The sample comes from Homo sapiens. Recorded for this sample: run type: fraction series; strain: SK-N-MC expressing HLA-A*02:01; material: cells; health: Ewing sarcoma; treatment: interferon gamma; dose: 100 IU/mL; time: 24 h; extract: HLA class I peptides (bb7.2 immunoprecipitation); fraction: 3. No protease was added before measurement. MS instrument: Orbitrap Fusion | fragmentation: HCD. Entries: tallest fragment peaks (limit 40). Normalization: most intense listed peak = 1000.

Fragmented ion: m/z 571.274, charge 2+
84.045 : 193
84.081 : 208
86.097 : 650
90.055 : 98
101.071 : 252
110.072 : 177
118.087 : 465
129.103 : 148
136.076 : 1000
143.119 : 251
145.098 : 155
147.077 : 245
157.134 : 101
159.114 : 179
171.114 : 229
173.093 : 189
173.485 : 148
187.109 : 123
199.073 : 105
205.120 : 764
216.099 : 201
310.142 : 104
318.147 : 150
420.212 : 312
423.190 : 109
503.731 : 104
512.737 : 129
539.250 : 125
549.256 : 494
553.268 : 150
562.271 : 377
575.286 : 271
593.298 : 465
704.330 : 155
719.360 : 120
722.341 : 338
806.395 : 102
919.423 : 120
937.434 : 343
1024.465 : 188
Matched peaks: y1 118.087, y2 205.120, y4 420.212, y5 549.256, y7 719.360, y8 806.395, b2 173.093, b4 423.190, b6 593.298, b7 722.341, b9 937.434, b10 1024.465, y2-H2O 187.109, b3-H2O 318.147, b6-H2O 575.286, b7-H2O 704.330, b9-H2O 919.423, a2 145.098, precursor-H2O++ 562.271, int GL-CO 143.119, int GL 171.114, int SQ 216.099, imm. E-H2O 84.045, imm. L/I 86.097, imm. Q 101.071, imm. Y 136.076
Sequences that fit:
1. ATYSGLESQSV 99%
Calculated mass: 1140.5299 Da | Intensity explained: 80% | Source protein: Heterogeneous nuclear ribonucleoprotein F (HNRNPF, P52597) | Location: 387-397 | Precursor neutral mass: 1140.533 Da